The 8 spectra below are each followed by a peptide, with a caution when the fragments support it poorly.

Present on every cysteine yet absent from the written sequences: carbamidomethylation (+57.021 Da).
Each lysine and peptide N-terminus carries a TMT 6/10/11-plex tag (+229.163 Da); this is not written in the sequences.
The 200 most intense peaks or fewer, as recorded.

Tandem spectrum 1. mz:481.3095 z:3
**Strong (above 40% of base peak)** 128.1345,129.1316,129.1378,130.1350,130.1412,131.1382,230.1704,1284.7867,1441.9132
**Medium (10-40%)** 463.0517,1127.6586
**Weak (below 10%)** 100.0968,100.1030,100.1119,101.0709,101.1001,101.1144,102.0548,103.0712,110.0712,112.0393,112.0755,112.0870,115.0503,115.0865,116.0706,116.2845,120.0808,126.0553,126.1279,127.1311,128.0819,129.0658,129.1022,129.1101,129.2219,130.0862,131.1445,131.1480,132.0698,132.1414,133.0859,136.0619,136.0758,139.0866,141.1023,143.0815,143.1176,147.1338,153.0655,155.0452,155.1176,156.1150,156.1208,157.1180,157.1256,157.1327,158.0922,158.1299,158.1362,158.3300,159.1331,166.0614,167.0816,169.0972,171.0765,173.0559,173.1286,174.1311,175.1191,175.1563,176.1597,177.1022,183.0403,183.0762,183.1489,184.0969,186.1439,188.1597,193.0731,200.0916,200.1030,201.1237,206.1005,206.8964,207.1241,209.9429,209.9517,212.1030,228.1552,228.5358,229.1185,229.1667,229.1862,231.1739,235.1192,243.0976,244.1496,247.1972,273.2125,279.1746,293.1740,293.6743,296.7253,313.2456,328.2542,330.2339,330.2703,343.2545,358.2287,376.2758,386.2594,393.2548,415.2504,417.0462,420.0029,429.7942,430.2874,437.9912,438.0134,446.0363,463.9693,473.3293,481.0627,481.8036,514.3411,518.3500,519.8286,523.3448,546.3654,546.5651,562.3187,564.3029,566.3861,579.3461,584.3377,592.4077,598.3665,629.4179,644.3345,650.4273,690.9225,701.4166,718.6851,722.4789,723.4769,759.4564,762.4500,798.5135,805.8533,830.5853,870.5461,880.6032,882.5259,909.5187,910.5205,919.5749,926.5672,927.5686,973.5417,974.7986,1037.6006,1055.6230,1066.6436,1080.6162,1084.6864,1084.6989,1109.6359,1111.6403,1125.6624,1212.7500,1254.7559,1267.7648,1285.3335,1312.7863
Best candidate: QGLLQVTPK 80% or none of these 20%
Measured neutral mass: 1440.907 Da
Ion assignments: 128.1345 reporter ion | 129.1378 reporter ion | 131.1382 reporter ion | 130.1412 reporter ion | 130.1350 reporter ion | 1441.9132 parent | 129.1316 reporter ion | 230.1704 whole tag | 1084.6989 y8 | 376.2758 y1 | 358.2287 b1 | 231.1739 whole tag isotope | 131.1445 reporter ion | 330.2339 a1 | 415.2504 b2 | 1066.6436 b8 | 127.1311 reporter ion | 473.3293 y2 | 514.3411 y7++ | 101.0709 imm. Q | 126.1279 reporter ion | 131.1480 reporter ion

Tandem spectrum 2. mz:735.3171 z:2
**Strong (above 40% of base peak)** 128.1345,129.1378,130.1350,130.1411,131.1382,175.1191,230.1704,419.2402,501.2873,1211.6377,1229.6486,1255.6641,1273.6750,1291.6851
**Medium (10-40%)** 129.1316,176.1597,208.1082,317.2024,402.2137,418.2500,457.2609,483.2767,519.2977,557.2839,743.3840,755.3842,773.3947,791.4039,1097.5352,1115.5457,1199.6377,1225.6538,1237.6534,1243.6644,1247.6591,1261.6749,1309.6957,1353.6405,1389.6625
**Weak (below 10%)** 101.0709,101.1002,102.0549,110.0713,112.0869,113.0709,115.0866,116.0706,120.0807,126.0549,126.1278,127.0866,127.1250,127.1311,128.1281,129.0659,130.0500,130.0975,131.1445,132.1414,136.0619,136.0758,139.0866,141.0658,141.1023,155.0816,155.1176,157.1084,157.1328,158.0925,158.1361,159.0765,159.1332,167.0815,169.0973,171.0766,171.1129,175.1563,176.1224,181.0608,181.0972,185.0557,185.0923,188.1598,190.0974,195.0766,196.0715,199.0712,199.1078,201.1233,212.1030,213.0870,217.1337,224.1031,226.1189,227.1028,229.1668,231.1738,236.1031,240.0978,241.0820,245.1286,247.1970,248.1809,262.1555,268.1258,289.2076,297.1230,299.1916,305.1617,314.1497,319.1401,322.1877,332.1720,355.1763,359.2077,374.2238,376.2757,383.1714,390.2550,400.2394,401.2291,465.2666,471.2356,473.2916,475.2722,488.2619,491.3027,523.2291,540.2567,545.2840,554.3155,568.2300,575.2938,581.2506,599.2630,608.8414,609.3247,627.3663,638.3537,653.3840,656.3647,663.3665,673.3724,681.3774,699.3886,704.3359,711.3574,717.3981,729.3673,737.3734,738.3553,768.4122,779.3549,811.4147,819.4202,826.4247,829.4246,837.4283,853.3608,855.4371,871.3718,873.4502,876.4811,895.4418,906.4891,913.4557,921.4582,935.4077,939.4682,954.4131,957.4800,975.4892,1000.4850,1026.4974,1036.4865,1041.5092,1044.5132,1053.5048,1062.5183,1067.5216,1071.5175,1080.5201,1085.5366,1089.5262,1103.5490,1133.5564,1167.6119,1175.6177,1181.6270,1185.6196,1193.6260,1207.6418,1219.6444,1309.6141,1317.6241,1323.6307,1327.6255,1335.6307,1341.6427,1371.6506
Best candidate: STT[+79.9663]PTSS[+79.9663]PFR 95%
Mods: phosphorylation on T3 and phosphorylation on S7 | Bond coverage: 6 of 9 | Measured neutral mass: 1468.620 Da
Ion assignments: 501.2873 b3-H3PO4 | 131.1382 reporter ion | 130.1350 reporter ion | 130.1411 reporter ion | 419.2402 y3 | 230.1704 whole tag | 175.1191 y1 | 128.1345 reporter ion | 129.1378 reporter ion | 129.1316 reporter ion | 773.3947 y7-H3PO4 | 317.2024 b1 | 402.2137 y3-NH3 | 418.2500 b2 | 289.2076 a1 | 488.2619 y4-H3PO4 | 158.0925 y1-NH3 | 112.0869 imm. R-NH3 | 390.2550 a2 | 779.3549 b5-H2O | 305.1617 y2-NH3 | 575.2938 y5-H3PO4 | 400.2394 b2-H2O | 401.2291 y3-H2O | 699.3886 b5-H3PO4 | 871.3718 y7 | 231.1738 whole tag isotope | 157.1084 y1-H2O | 322.1877 y2 | 120.0807 imm. F | 131.1445 reporter ion | 127.1311 reporter ion | 132.1414 reporter ion isotope | 126.1278 reporter ion | 599.2630 b3 | 176.1224 y1 isotope | 128.1281 reporter ion | 127.1250 reporter ion | 568.2300 y4-H2O | 581.2506 b3-H2O | 954.4131 y8-H3PO4 | 853.3608 y7-H2O

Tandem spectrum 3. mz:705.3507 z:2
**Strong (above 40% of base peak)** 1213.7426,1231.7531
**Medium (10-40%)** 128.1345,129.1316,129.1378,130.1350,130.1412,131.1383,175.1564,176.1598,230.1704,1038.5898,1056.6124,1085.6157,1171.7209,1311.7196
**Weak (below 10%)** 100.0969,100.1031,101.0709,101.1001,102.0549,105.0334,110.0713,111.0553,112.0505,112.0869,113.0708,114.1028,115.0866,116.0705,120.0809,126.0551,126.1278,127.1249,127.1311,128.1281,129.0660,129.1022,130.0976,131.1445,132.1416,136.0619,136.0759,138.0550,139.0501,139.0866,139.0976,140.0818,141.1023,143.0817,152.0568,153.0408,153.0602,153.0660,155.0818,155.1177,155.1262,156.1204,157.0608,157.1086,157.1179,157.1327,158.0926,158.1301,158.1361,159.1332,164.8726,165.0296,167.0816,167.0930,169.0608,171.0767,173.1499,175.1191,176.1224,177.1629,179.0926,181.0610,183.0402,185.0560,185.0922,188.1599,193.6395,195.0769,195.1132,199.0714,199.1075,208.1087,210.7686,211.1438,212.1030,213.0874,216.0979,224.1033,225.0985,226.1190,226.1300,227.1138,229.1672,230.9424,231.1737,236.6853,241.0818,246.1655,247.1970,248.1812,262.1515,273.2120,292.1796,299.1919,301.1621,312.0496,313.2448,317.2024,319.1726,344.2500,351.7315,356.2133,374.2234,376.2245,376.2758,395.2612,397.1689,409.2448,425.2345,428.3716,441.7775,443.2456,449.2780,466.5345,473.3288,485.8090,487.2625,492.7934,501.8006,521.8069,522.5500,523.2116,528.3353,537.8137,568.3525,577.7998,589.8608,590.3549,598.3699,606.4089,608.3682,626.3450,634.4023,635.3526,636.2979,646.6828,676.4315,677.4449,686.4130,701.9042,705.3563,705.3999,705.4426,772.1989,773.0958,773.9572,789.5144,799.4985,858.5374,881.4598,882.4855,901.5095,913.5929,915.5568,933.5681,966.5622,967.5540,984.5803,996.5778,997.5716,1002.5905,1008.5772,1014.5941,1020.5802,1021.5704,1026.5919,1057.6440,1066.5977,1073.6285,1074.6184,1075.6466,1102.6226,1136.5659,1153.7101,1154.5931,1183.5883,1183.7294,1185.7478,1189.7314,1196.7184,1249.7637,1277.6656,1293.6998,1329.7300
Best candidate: S[+79.9663]GS[+79.9663]IKGSR 90%
Mods: phosphorylation on S1 and phosphorylation on S3 | Bond coverage: 6 of 7 | Measured neutral mass: 1408.687 Da
Ion assignments: 128.1345 reporter ion | 129.1378 reporter ion | 129.1316 reporter ion | 131.1383 reporter ion | 130.1412 reporter ion | 130.1350 reporter ion | 230.1704 whole tag | 175.1191 y1 | 112.0869 imm. R-NH3 | 915.5568 y7-H3PO4 | 126.1278 reporter ion | 127.1311 reporter ion | 319.1726 y3 | 127.1249 reporter ion | 131.1445 reporter ion | 676.4315 y4 | 789.5144 y5 | 128.1281 reporter ion | 158.0926 y1-NH3 | 231.1737 whole tag isotope | 262.1515 y2 | 523.2116 b3-H3PO4 | 356.2133 b2-H3PO4 | 132.1416 reporter ion isotope | 157.1086 y1-H2O | 395.2612 y5++ | 397.1689 b1 | 858.5374 y6-H3PO4 | 636.2979 b4-H3PO4 | 176.1224 y1 isotope | 705.3563 parent++ | 301.1621 y3-H2O

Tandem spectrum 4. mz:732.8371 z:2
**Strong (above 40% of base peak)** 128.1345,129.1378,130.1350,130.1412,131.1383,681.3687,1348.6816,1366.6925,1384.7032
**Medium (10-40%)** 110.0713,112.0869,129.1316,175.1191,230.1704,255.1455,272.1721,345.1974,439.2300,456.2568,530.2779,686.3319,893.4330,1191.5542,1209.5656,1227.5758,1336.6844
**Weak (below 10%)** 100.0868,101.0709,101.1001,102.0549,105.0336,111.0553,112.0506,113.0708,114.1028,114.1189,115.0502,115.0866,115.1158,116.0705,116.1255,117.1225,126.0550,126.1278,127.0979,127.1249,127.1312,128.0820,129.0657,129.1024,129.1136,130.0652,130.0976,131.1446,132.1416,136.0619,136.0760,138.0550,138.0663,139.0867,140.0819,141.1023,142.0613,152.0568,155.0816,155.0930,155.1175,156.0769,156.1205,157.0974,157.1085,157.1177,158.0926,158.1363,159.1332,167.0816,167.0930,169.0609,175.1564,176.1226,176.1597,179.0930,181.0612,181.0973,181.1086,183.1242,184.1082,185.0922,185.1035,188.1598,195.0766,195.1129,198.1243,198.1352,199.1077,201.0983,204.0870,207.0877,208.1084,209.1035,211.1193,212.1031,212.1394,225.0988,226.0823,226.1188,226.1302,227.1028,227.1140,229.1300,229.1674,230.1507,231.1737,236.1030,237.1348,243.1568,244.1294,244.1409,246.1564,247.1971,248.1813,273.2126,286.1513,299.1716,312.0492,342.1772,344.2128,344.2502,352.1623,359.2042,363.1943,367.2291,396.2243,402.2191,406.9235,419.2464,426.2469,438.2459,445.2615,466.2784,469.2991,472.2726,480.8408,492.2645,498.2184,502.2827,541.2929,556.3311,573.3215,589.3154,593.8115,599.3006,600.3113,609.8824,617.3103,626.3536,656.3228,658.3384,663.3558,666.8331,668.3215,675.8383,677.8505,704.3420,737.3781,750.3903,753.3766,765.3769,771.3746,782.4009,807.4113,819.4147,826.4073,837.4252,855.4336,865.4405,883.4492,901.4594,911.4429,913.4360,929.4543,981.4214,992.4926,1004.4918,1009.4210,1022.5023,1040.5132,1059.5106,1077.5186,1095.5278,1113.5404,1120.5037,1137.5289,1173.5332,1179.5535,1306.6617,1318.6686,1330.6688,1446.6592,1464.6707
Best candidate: DGQSS[+79.9663]PQPSPR 99%
Mods: phosphorylation on S5 | Bond coverage: 9 of 10 | Measured neutral mass: 1463.660 Da
Ion assignments: 128.1345 reporter ion | 131.1383 reporter ion | 129.1378 reporter ion | 130.1412 reporter ion | 130.1350 reporter ion | 681.3687 y6 | 129.1316 reporter ion | 686.3319 b5-H3PO4 | 255.1455 y2-NH3 | 230.1704 whole tag | 456.2568 y4 | 175.1191 y1 | 530.2779 b3 | 345.1974 b1 | 112.0869 imm. R-NH3 | 272.1721 y2 | 439.2300 y4-NH3 | 1464.6707 parent | 502.2827 a3 | 1022.5023 y10-H3PO4 | 911.4429 b7-H3PO4 | 617.3103 b4 | 158.0926 y1-NH3 | 402.2191 b2 | 589.3154 a4 | 126.1278 reporter ion | 127.1312 reporter ion | 157.1085 y1-H2O | 663.3558 y6-H2O | 438.2459 y4-H2O | 342.1772 y3-NH3 | 231.1737 whole tag isotope | 131.1446 reporter ion | 132.1416 reporter ion isotope | 1009.4210 b7 | 1095.5278 b9-H3PO4 | 101.0709 imm. Q | 599.3006 b4-H2O | 359.2042 y3 | 837.4252 y8-H3PO4 | 750.3903 y7-H3PO4 | 127.1249 reporter ion | 129.1136 imm. R | 176.1226 y1 isotope | 981.4214 a7

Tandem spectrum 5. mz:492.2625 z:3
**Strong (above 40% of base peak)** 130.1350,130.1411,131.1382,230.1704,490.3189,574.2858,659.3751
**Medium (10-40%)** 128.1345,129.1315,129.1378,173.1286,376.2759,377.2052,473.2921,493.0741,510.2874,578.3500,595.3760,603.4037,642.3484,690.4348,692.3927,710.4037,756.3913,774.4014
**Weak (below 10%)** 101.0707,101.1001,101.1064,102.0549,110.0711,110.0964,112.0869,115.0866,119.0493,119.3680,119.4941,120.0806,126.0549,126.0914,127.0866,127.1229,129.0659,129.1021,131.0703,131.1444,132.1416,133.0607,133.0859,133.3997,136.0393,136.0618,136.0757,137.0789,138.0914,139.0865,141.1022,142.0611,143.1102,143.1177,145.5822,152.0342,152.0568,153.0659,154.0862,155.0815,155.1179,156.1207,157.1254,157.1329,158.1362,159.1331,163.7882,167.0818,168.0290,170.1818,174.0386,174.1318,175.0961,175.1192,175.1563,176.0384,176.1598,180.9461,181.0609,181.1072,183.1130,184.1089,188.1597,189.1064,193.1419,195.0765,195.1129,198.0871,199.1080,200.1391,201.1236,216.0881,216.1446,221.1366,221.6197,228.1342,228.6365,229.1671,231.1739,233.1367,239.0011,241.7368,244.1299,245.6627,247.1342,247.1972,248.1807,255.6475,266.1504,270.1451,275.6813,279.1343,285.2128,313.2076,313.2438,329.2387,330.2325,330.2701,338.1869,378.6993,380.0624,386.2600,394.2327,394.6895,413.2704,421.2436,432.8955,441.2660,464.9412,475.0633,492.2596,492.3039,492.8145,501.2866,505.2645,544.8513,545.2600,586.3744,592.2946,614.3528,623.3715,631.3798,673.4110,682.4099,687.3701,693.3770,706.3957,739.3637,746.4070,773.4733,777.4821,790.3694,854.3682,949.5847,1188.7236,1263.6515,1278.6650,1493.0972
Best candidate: M[+15.9949]QS[+79.9663]LSLNK 99%
Mods: oxidation on M1 and phosphorylation on S3 | Bond coverage: 6 of 7 | Measured neutral mass: 1473.766 Da
Ion assignments: 490.3189 y2 | 131.1382 reporter ion | 130.1350 reporter ion | 130.1411 reporter ion | 230.1704 whole tag | 574.2858 b3-H3PO4 | 376.2759 y1 | 128.1345 reporter ion | 129.1378 reporter ion | 603.4037 y3 | 774.4014 b5-H3PO4 | 129.1315 reporter ion | 690.4348 y4 | 473.2921 y2-NH3 | 377.2052 b1 | 441.2660 b2-CH4SO | 505.2645 b2 | 687.3701 b4-H3PO4 | 854.3682 b5-H2O | 127.1229 reporter ion | 231.1739 whole tag isotope | 132.1416 reporter ion isotope | 586.3744 y3-NH3 | 492.2596 parent+++ | 673.4110 y4-NH3 | 131.1444 reporter ion | 101.0707 imm. Q | 245.6627 y2++

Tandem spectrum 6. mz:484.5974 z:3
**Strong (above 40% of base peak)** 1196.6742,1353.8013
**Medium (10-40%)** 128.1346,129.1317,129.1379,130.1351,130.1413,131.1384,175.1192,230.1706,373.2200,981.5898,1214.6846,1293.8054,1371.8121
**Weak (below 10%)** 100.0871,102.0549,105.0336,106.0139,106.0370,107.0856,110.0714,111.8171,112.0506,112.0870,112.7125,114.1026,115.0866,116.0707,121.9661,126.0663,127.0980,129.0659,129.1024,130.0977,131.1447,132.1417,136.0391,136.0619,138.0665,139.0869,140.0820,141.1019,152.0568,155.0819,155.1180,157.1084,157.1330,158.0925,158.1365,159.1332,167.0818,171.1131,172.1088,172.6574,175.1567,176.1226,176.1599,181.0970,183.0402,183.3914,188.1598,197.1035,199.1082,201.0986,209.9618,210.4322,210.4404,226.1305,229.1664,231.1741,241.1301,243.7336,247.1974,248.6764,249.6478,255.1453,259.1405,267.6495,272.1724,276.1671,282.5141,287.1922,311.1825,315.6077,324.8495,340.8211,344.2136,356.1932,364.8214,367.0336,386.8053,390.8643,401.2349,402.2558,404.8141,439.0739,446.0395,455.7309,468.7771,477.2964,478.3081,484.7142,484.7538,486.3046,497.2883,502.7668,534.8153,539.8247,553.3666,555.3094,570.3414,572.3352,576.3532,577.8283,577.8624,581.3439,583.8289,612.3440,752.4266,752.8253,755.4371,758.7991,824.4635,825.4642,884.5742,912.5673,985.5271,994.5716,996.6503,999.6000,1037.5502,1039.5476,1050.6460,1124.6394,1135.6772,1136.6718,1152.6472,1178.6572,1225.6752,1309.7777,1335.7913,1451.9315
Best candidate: GGGPGKS[+79.9663]PTR 99%
Mods: phosphorylation on S7 | Bond coverage: 8 of 9 | Measured neutral mass: 1450.770 Da
Ion assignments: 130.1413 reporter ion | 130.1351 reporter ion | 129.1379 reporter ion | 128.1346 reporter ion | 131.1384 reporter ion | 175.1192 y1 | 129.1317 reporter ion | 981.5898 b7-H3PO4 | 373.2200 y3 | 230.1706 whole tag | 401.2349 b3 | 912.5673 b6 | 112.0870 imm. R-NH3 | 884.5742 a6 | 158.0925 y1-NH3 | 231.1741 whole tag isotope | 131.1447 reporter ion | 539.8247 b8-H3PO4++ | 176.1226 y1 isotope | 555.3094 b5 | 259.1405 y2-NH3 | 132.1417 reporter ion isotope | 344.2136 b2 | 157.1084 y1-H2O | 356.1932 y3-NH3 | 276.1671 y2 | 287.1922 b1

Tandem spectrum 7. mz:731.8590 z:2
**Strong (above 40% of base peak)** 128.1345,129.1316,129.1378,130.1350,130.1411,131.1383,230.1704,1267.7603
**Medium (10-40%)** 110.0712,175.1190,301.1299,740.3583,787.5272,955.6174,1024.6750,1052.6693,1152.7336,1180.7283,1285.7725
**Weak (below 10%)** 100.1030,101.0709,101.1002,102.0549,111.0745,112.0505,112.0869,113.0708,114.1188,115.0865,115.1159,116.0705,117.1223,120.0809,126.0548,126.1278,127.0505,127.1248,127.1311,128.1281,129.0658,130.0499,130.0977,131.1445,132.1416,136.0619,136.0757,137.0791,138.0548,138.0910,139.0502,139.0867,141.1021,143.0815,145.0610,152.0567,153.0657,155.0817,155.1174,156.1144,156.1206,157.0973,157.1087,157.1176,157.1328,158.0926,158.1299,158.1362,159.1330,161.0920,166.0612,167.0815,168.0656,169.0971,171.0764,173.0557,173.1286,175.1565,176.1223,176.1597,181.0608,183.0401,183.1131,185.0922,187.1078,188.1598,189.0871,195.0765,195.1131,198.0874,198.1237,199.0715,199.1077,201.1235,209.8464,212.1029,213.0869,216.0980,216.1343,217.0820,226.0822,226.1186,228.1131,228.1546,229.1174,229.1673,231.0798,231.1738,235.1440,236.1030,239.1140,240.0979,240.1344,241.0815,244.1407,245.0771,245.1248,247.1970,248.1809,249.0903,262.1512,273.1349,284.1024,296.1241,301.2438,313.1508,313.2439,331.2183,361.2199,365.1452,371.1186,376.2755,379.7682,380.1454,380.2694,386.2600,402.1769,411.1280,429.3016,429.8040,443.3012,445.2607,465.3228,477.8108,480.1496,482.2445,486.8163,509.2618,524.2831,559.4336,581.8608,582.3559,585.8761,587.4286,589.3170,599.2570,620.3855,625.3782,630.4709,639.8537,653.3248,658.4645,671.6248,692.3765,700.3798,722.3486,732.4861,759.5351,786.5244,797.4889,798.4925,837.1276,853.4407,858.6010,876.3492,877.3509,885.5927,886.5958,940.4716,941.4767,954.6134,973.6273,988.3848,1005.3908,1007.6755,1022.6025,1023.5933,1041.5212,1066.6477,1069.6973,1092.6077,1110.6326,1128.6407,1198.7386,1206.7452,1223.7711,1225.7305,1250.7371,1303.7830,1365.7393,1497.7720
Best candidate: KAQVS[+79.9663]PQS[+79.9663] 90%
Mods: phosphorylation on S5 and phosphorylation on S8 | Bond coverage: 5 of 7 | Measured neutral mass: 1461.703 Da
Ion assignments: 128.1345 reporter ion | 129.1378 reporter ion | 130.1411 reporter ion | 131.1383 reporter ion | 130.1350 reporter ion | 129.1316 reporter ion | 230.1704 whole tag | 477.8108 b5-H3PO4++ | 126.1278 reporter ion | 127.1311 reporter ion | 587.4286 b1 | 658.4645 b2 | 131.1445 reporter ion | 411.1280 y3 | 313.1508 y3-H3PO4 | 231.1738 whole tag isotope | 101.0709 imm. Q | 132.1416 reporter ion isotope | 216.0980 y2-H3PO4 | 127.1248 reporter ion | 559.4336 a1 | 630.4709 a2 | 786.5244 b3 | 128.1281 reporter ion | 954.6134 b5-H3PO4 | 443.3012 b4++ | 885.5927 b4 | 480.1496 y4-H3PO4

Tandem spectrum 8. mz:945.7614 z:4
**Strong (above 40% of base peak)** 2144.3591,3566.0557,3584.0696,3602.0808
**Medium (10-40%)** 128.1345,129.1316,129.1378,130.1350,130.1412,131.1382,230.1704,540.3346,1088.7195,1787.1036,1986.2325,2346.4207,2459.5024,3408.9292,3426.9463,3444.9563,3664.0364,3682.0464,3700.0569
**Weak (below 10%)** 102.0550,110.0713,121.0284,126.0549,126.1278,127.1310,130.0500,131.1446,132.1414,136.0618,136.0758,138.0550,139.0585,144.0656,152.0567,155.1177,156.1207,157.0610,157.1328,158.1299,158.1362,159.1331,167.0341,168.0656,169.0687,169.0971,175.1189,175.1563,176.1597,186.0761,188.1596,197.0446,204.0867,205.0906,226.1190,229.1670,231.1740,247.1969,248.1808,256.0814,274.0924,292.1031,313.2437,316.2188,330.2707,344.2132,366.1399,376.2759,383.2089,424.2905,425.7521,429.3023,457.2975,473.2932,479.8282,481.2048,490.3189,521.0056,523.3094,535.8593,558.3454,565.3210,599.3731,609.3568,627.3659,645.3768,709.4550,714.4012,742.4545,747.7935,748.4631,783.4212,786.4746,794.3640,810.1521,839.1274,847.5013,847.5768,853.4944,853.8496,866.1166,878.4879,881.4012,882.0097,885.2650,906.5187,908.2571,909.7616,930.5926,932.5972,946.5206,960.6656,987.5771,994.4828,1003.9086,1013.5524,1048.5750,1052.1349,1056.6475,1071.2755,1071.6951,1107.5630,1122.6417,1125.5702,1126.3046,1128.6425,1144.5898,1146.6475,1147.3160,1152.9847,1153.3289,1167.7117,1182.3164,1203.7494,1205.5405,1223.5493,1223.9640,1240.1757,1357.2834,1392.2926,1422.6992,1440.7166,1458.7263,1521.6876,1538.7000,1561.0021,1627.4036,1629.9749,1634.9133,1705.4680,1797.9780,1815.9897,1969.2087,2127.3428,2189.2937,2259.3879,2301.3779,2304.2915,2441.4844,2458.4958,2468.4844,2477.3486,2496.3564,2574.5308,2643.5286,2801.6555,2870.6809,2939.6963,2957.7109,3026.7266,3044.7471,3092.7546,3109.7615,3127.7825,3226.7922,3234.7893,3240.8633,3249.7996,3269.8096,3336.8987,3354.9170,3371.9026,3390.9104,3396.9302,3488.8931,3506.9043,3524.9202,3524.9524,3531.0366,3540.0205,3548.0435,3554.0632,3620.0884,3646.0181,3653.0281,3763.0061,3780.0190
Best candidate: NLT[+79.9663]SSS[+79.9663]LNDISDKPEKDQLKNK 80% or NLTS[+79.9663]SS[+79.9663]LNDISDKPEKDQLKNK 5% or none of these 15%
Measured neutral mass: 3779.016 Da
Ion assignments (top candidate): 2144.3591 y10 | 130.1412 reporter ion | 130.1350 reporter ion | 131.1382 reporter ion | 128.1345 reporter ion | 2459.5024 y13 | 230.1704 whole tag | 129.1378 reporter ion | 129.1316 reporter ion | 1088.7195 y5 | 540.3346 b3-H3PO4 | 2346.4207 y12 | 1787.1036 y9 | 344.2132 b1 | 457.2975 b2 | 2801.6555 y16 | 3044.7471 y19-H3PO4 | 376.2759 y1 | 429.3023 a2 | 627.3659 b4-H3PO4 | 490.3189 y2 | 1561.0021 y7 | 3780.0190 parent | 2574.5308 y14 | 2259.3879 y11 | 1071.6951 y5-NH3 | 131.1446 reporter ion | 231.1740 whole tag isotope | 2870.6809 y17-H3PO4 | 2127.3428 y10-NH3 | 2441.4844 y13-H2O | 847.5768 y3 | 1203.7494 y6 | 2957.7109 y18-H3PO4 | 316.2188 a1 | 1458.7263 b19-NH3++ | 714.4012 b5-H3PO4 | 132.1414 reporter ion isotope | 1223.5493 b9-H3PO4 | 127.1310 reporter ion | 960.6656 y4 | 473.2932 y2-NH3 | 1538.7000 b12-H3PO4 | 881.4012 b6-H3PO4 | 994.4828 b7-H3PO4 | 102.0550 imm. E | 521.0056 y7+++ | 794.3640 b5-H2O | 126.1278 reporter ion | 424.2905 y3++

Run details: The sample was taken from Homo sapiens. Enzymatic digestion was performed using trypsin. For these measurements the instrument was Q Exactive HF-X. The software merged each recognised isotope cluster into one peak at charge 1.